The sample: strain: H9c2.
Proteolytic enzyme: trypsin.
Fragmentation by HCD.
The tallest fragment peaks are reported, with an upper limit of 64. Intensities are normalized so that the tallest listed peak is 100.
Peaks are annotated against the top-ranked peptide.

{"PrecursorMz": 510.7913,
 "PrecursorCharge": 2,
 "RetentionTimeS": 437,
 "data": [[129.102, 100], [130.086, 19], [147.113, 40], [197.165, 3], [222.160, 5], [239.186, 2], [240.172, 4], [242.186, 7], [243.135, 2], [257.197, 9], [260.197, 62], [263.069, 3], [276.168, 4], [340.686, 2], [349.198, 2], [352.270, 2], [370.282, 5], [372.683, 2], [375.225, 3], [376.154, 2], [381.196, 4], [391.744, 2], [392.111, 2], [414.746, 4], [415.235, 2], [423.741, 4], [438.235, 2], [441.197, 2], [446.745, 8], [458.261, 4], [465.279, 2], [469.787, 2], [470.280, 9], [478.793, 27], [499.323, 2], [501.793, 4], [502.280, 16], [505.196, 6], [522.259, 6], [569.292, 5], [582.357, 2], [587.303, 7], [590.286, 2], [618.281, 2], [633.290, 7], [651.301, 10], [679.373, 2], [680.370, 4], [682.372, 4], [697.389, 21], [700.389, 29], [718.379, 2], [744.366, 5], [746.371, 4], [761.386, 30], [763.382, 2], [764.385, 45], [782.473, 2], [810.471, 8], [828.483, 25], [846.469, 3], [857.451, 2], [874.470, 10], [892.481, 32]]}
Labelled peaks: 147.113: y1 +K; 260.197: y2 +L; 375.225: y3 +D; 522.259: y4 +M[+15.9949]; 651.301: y5 +E; 764.385: y6 +L; 892.481: y7 +K; 446.745: y7^2; 257.197: b2 +KK; 370.282: b3 +L; 499.323: b4 +E; 761.386: b6 +M[+15.9949]D; 381.196: b6^2; 874.470: b7 +L; 129.102: y1-H2O; 130.086: y1-NH3; 242.186: y2-H2O; 458.261: y4-CH4SO; 587.303: y5-CH4SO; 633.290: y5-H2O; 700.389: y6-CH4SO; 746.371: y6-H2O; 828.483: y7-CH4SO; 414.746: y7-CH4SO^2; 438.235: y7-NH3^2; 239.186: b2-H2O; 240.172: b2-NH3; 352.270: b3-H2O; 582.357: b5-CH4SO; 697.389: b6-CH4SO; 744.366: b6-NH3; 372.683: b6-NH3^2; 810.471: b7-CH4SO; 857.451: b7-NH3; 478.793: prec-CH4SO^2; 502.280: prec-NH3^2; 243.135: int(LE); 263.069: int(M[+15.9949]D); 376.154: int(M[+15.9949]DL); 392.111: int(EM[+15.9949]D); 505.196: int(LEM[+15.9949]D)
Best match: KKLEM[+15.9949]DLK - confident
Modified residues: oxidation on M5
Elemental formula: C44H81N11O14S
Precursor mass error: -0.5 ppm
Intensity explained: 90%
Backbone bonds with an ion: 7 of 7
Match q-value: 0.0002
Neutral mass: 1019.568 Da
Order taken from the database: none